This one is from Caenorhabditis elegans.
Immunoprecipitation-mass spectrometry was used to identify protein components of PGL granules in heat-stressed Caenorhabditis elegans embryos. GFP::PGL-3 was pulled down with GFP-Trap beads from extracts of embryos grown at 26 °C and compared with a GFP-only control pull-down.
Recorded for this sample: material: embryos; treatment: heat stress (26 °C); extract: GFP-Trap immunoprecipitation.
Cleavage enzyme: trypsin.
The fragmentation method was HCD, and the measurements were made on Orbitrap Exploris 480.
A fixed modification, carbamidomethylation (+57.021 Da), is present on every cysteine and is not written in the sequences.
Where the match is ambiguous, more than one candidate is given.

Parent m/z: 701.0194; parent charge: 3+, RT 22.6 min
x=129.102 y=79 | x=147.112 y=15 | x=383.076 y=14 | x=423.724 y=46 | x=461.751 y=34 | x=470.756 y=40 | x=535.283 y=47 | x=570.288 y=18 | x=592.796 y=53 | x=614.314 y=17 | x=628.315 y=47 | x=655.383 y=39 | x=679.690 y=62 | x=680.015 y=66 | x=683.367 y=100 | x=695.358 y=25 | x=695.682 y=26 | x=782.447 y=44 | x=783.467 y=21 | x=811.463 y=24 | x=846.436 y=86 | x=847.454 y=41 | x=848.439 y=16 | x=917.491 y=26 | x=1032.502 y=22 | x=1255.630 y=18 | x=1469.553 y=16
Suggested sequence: RPVCGIKEEDAPVEM(ox)NLK
How sure: 90%
Elemental formula: C88H149N25O30S2
Mass error: +1.0 ppm
Share of listed intensity explained: 75%
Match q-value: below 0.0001
Source protein: Arginyl-tRNA--protein transferase 1 (ate-1, P90914)
Organism: Caenorhabditis elegans
Fragment assignments:
  147.11 y1
  846.44 y7
  423.72 y7^2
  917.49 y8
  1032.50 y9
  570.29 b5
  683.37 b6
  811.46 b7
  470.76 b8^2
  535.28 b9^2
  592.80 b10^2
  1255.63 b11
  628.32 b11^2
  129.10 y1-H2O
  782.45 y7-CH4SO
  461.75 b8-H2O^2
  783.47 a7
  679.69 prec-CH4SO^3